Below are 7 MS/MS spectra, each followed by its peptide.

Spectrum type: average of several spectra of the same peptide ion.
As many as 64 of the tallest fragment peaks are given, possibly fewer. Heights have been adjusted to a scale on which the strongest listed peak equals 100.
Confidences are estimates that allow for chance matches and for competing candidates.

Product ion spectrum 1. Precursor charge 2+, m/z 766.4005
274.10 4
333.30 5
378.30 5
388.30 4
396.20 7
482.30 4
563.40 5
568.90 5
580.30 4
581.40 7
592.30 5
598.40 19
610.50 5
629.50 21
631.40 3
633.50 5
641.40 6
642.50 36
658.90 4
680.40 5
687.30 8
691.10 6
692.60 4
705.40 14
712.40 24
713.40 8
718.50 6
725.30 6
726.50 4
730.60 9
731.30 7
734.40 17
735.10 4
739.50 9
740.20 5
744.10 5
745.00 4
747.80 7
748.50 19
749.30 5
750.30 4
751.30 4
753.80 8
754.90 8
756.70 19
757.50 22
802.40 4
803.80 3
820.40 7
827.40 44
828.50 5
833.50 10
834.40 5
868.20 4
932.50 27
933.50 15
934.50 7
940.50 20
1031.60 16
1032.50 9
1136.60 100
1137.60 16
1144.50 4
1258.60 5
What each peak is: 274.10: y2 +VR; 388.30: y3 +N; 598.40: y5 +PL; 712.40: y6 +N; 827.40: y7 +D; 940.50: y8 +I; 1136.60: y10 +PV; 568.90: y10^2; 642.50: y11^2 +M(ox); 396.20: b3 +FTM(ox); 592.30: b5 +PV; 705.40: b6 +I; 820.40: b7 +D; 1031.60: b9 +NP; 1144.50: b10 +L; 1258.60: b11 +N; 580.30: y5-H2O; 581.40: y5-NH3; 687.30: b6-H2O; 802.40: b7-H2O; 757.50: parent-H2O^2; 713.40: y6 iso1; 828.50: y7 iso1; 1032.50: b9 iso1; 1137.60: y10 iso1
First choice: FTM(ox)PVIDNPLNVR (0.99)

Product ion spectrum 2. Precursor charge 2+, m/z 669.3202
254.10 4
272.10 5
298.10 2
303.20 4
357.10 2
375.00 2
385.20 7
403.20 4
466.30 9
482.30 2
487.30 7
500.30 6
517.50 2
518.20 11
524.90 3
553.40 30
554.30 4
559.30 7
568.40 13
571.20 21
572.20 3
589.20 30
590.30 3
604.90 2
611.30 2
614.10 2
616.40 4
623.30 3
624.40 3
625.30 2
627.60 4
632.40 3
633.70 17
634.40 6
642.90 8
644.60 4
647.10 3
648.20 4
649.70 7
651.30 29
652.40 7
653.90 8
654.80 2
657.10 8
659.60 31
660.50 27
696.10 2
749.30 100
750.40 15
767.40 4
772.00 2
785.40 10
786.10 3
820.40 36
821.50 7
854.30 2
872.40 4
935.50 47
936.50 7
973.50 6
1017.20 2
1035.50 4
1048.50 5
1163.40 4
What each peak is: 303.20: y2 +QR; 466.30: y3 +Y; 553.40: y4 +S; 652.40: y5 +V; 749.30: y6 +P; 820.40: y7 +A; 935.50: y8 +D; 1048.50: y9 +L; 524.90: y9^2; 568.40: y10^2 +S; 403.20: b4; 518.20: b5 +D; 589.20: b6 +A; 785.40: b8 +PV; 872.40: b9 +S; 1035.50: b10 +Y; 634.40: y5-H2O; 272.10: b3-H2O; 385.20: b4-H2O; 500.30: b5-H2O; 571.20: b6-H2O; 767.40: b8-H2O; 554.30: y4 iso1; 572.20: b6-H2O iso1; 590.30: b6 iso1; 750.40: y6 iso1; 821.50: y7 iso1; 936.50: y8 iso1
First choice: DSSLDAPVSYQR (0.99)

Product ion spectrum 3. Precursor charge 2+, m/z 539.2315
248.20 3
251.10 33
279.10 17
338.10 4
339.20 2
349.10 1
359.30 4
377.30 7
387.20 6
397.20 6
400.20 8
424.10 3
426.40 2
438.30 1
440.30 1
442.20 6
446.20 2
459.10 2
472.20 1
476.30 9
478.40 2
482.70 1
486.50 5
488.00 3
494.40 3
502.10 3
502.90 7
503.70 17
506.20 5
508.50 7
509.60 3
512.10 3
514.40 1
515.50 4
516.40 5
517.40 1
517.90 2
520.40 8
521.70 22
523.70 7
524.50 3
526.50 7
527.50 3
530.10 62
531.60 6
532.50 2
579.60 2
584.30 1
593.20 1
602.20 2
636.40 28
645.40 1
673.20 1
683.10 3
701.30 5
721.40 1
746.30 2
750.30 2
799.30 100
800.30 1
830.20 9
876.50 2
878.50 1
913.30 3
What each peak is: 248.20: y2 +TK; 377.30: y3 +E; 476.30: y4 +V; 636.40: y5 +C(cam); 799.30: y6 +Y; 400.20: y6^2; 279.10: b2 +DY; 442.20: b3 +Y; 602.20: b4 +C(cam); 701.30: b5 +V; 830.20: b6 +E; 359.30: y3-H2O; 424.10: b3-H2O; 913.30: b7-H2O; 251.10: a2; 530.10: parent-H2O^2; 800.30: y6 iso1
First choice: DYYC(cam)VETK (0.99)

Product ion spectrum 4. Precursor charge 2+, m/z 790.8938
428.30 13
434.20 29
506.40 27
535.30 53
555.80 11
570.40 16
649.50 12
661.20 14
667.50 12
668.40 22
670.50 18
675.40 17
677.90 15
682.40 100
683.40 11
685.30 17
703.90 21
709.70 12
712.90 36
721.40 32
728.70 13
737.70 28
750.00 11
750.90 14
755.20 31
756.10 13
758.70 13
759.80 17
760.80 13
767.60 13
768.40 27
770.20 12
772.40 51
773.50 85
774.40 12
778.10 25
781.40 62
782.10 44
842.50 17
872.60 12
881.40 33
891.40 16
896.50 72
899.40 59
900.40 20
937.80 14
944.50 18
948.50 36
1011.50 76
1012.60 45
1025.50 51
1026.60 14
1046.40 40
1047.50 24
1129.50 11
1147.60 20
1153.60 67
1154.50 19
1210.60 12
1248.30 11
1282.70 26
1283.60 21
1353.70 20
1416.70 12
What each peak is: 434.20: y4; 535.30: y5 +T; 682.40: y6 +F; 896.50: y8 +TL; 1025.50: y9 +E; 1153.60: y10 +Q; 1282.70: y11 +E; 1353.70: y12 +A; 712.90: y13^2 +A; 428.30: b5; 685.30: b7 +QE; 899.40: b9 +TL; 1046.40: b10 +F; 1147.60: b11 +T; 768.40: b8-H2O; 1129.50: b11-H2O; 1416.70: b14-H2O; 668.40: b7-NH3 or y12-H2O^2; 781.40: parent-H2O^2; 683.40: y6 iso1; 900.40: b9 iso1; 1026.60: y9 iso1; 1047.50: b10 iso1; 1154.50: y10 iso1; 1283.60: y11 iso1
First choice: GVAAEQETLFTTADK (0.99)

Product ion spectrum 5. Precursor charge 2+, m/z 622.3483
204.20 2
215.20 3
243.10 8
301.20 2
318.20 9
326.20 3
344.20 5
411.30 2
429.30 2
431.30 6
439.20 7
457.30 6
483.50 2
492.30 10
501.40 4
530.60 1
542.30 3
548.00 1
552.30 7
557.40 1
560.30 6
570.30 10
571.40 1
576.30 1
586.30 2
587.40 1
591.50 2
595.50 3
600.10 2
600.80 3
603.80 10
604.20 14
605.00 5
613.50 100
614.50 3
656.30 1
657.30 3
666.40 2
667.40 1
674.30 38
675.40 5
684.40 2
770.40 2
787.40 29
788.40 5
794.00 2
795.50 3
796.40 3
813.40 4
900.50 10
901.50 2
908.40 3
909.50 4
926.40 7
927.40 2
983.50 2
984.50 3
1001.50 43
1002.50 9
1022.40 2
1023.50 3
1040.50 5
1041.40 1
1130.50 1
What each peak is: 204.20: y2 +GK; 318.20: y3 +N; 431.30: y4 +L; 560.30: y5 +E; 674.30: y6 +N; 787.40: y7 +I; 900.50: y8 +L; 1001.50: y9 +T; 501.40: y9^2; 243.10: b2 +IE; 344.20: b3 +T; 457.30: b4 +L; 570.30: b5 +I; 684.40: b6 +N; 813.40: b7 +E; 926.40: b8 +L; 1040.50: b9 +N; 657.30: y6-NH3; 984.50: y9-NH3; 492.30: y9-H2O^2; 326.20: b3-H2O; 439.20: b4-H2O; 552.30: b5-H2O; 666.40: b6-H2O; 795.50: b7-H2O; 908.40: b8-H2O; 909.50: b8-NH3; 1023.50: b9-NH3; 215.20: a2; 613.50: parent-H2O^2; 571.40: b5 iso1; 675.40: y6 iso1; 788.40: y7 iso1; 901.50: y8 iso1; 927.40: b8 iso1; 1002.50: y9 iso1; 1041.40: b9 iso1
First choice: IETLINELNGK (0.99)

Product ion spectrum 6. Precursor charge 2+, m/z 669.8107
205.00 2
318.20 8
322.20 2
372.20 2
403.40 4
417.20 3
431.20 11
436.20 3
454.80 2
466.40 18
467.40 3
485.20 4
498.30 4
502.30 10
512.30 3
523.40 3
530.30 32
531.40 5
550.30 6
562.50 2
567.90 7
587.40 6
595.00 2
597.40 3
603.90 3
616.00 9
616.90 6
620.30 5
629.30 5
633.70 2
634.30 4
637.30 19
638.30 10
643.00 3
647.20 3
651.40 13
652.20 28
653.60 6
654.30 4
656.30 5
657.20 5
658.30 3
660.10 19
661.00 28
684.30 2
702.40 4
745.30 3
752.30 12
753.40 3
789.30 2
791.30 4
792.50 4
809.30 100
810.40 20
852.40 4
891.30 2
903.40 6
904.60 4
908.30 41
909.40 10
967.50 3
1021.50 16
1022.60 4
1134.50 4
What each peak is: 322.20: y2 +M(ox)R; 436.20: y3 +N; 550.30: y4 +N; 637.30: y5 +S; 752.30: y6 +D; 809.30: y7 +G; 908.30: y8 +V; 454.80: y8^2; 1021.50: y9 +L; 1134.50: y10 +I; 567.90: y10^2; 205.00: b2 +GM(ox); 318.20: b3 +I; 431.20: b4 +L; 530.30: b5 +V; 587.40: b6 +G; 702.40: b7 +D; 789.30: b8 +S; 903.40: b9 +N; 620.30: y5-NH3; 791.30: y7-H2O; 891.30: y8-NH3; 512.30: b5-H2O; 684.30: b7-H2O; 502.30: a5; 661.00: parent-H2O^2; 531.40: b5 iso1; 638.30: y5 iso1; 753.40: y6 iso1; 810.40: y7 iso1; 909.40: y8 iso1; 1022.60: y9 iso1
First choice: GM(ox)ILVGDSNNM(ox)R (0.99)

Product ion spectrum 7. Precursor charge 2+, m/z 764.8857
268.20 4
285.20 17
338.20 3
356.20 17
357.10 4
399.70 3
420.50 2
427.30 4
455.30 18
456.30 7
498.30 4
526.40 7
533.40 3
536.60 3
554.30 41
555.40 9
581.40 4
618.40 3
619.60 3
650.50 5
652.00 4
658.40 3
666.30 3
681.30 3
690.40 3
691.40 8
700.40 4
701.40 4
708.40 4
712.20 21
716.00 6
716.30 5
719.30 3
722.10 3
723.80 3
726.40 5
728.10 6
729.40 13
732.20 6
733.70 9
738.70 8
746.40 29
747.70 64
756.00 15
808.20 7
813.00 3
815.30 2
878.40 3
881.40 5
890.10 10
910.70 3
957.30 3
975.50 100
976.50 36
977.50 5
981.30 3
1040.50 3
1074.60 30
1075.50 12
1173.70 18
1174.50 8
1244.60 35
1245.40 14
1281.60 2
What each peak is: 878.40: y8; 975.50: y9 +P; 1074.60: y10 +V; 1173.70: y11 +V; 1244.60: y12 +A; 691.40: y13^2 +H; 285.20: b2 +FH; 356.20: b3 +A; 455.30: b4 +V; 554.30: b5 +V; 1281.60: b12; 658.40: y6-H2O; 746.40: y7-NH3; 338.20: b3-H2O; 427.30: a4; 526.40: a5; 756.00: parent-H2O^2; 357.10: b3 iso1; 456.30: b4 iso1; 555.40: b5 iso1; 976.50: y9 iso1; 1075.50: y10 iso1; 1174.50: y11 iso1; 1245.40: y12 iso1
First choice: FHAVVPDSGEEITK (0.99)

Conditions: The origin of the sample is Schizosaccharomyces pombe. Tandem mass spectra were obtained by CID. Fragment m/z values are accurate only to about 0.5.